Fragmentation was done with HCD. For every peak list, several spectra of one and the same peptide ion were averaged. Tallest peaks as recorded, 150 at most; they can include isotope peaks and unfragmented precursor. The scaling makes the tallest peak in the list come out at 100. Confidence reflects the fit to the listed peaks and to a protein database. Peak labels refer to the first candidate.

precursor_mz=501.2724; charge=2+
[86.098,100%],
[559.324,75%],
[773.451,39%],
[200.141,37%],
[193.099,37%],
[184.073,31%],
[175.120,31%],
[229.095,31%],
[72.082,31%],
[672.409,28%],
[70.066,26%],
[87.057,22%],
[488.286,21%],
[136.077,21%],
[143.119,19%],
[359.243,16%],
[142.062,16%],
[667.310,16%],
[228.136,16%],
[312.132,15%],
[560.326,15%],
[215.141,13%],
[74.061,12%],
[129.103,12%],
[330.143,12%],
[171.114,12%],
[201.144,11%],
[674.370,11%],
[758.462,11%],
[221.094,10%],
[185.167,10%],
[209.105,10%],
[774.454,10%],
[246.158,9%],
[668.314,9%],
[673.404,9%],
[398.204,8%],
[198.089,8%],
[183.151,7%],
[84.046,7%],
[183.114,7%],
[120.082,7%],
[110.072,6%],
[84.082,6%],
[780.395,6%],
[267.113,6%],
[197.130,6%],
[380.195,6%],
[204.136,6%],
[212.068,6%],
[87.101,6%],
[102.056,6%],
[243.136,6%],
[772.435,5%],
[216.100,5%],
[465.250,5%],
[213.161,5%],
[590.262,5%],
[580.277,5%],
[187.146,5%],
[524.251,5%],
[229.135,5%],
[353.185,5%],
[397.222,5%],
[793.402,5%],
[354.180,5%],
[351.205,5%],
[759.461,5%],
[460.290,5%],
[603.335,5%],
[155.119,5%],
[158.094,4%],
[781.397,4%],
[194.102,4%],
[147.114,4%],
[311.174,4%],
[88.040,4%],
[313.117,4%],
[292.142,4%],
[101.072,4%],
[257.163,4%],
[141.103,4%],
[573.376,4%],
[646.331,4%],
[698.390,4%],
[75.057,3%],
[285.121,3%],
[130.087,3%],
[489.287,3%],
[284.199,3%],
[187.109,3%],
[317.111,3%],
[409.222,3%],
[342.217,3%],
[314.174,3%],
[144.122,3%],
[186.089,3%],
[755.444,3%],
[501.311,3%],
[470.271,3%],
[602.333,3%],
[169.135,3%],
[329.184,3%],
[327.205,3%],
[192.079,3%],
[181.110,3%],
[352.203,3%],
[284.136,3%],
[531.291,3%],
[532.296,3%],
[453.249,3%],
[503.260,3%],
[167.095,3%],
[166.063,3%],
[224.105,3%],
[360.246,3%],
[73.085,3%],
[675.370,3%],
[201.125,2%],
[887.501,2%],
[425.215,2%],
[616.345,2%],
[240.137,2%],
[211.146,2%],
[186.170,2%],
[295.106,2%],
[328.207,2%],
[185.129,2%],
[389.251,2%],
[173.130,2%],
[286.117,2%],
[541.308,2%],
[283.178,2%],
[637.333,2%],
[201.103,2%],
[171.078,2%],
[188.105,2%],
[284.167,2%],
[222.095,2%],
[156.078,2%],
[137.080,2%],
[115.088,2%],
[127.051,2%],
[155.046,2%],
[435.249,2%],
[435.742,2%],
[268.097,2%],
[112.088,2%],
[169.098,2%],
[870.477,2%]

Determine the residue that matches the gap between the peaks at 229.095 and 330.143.
A residue mass of 101.048, that of threonine (T), matches the observed gap of 101.048.

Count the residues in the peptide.
It has 9 residues.

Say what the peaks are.
mz,ion
74.061,Imm-T
84.046,Imm-E-H2O
86.098,Imm-L/I
87.057,a1
87.101,Imm-L/I 13C
102.056,Imm-E
112.088,Imm-R-NH3
158.094,y1-NH3
175.120,y1
185.129,int(LA)
187.146,int(TL-CO)
188.105,int(NT-CO)
197.130,int(TL-H2O)
198.089,int(NT-H2O)
201.103,a2
212.068,b2-NH3
215.141,int(TL)
216.100,int(NT)
229.095,b2
243.136,int(EL)
246.158,y2
311.174,int(NTL-H2O)
312.132,b3-H2O
313.117,b3-NH3
314.174,int(LAE)
329.184,int(NTL)
330.143,b3
342.217,y3-NH3
359.243,y3
360.246,y3 13C
425.215,b4-H2O
435.249,y8-H2O^2
435.742,y8-NH3^2
470.271,y4-H2O
488.286,y4
489.287,y4 13C
541.308,y5-H2O
559.324,y5
560.326,y5 13C
672.409,y6
673.404,y6 13C
755.444,y7-H2O
773.451,y7
774.454,y7 13C
870.477,y8-NH3
887.501,y8

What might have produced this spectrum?
[Carbamidomethyl]-GNTLAELAR (99%)

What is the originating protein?
Ribonuclease 3 (rnc, P0A7Y0), residues 78 to 86.

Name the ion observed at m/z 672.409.
m/z 672.409 is due to y6, that is, the last 6 residues (LAELAR), charge 1+.

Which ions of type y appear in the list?
y1, y2, y3, y4, y5, y6, y7 and y8.